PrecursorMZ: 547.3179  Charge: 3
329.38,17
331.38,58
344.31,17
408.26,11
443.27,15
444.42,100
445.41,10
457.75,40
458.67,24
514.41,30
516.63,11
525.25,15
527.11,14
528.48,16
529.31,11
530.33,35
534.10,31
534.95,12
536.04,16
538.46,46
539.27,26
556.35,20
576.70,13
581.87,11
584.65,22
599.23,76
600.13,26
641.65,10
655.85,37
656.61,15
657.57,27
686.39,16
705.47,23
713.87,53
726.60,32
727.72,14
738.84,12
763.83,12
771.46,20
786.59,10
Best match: VDDLLGLKENVIVGR - 0.99
Chemical formula: C72H126N20O23
Calculated mass: 1638.9305 Da
Intensity explained: 57%
Bond coverage: 9 of 14
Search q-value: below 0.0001
Stretches of unproven order: V1-D2, D3-L4, N10-V11, V13-R15
Matched peaks: 331.38: y3; 443.27: b4; 444.42: y4; 445.41: y4 isotope; 457.75: y8++; 514.41: y9++; 538.46: b5-H2O; 556.35: b5; 599.23: b11++; 655.85: b12++ or y12++; 657.57: y6; 713.87: y13++; 726.60: b7; 727.72: b7 isotope; 786.59: y7

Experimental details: Species in the dataset: Bathymodiolus thermophilus and Bathymodiolus azoricus. Digestion: trypsin. Fragment m/z values are accurate only to about 0.5.